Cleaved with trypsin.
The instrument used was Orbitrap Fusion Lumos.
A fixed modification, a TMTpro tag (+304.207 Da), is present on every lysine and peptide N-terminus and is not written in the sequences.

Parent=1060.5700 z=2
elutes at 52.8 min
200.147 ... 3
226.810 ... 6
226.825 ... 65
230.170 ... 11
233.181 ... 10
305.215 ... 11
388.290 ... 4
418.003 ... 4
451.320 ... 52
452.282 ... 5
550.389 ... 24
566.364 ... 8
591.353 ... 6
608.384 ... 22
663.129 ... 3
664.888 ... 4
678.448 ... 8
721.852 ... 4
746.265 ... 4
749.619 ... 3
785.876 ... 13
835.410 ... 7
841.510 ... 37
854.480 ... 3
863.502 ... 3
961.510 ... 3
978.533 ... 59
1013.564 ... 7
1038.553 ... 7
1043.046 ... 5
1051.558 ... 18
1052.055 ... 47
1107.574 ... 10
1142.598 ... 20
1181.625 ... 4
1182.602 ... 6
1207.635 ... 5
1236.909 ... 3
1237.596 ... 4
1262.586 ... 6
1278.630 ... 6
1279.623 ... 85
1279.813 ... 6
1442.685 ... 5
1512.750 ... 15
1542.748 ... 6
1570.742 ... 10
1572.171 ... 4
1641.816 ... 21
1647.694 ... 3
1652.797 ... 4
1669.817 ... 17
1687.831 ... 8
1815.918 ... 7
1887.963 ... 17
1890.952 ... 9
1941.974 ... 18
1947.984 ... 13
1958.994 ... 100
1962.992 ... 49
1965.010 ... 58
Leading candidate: FRPGTDEGDYQVK
How sure: 99%
Modifications: only the fixed ones; Molecular formula: C82[13C]14H148N20[15N]4O29; Monoisotopic mass: 2119.1195 Da; Intensity explained: 54%; Bond coverage: 9 of 12; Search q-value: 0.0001; Neutral mass: 2119.125 Da
Marked peaks: {"whole tag": 305.215, "y1": 451.320, "b1": 452.282, "y2": 550.389, "b2-NH3": 591.353, "b2": 608.384, "y3": 678.448, "b10++": 721.852, "b11++": 785.876, "b12++": 835.410, "y4": 841.510, "b5": 863.502, "b6-NH3": 961.510, "b6": 978.533, "y6": 1013.564, "parent-H2O++": 1051.558, "parent-NH3++": 1052.055, "b7": 1107.574, "y7": 1142.598, "b9-NH3": 1262.586, "b9": 1279.623, "b10": 1442.685, "y11": 1512.750, "a11": 1542.748, "b11": 1570.742, "a12": 1641.816, "b12-NH3": 1652.797, "b12": 1669.817}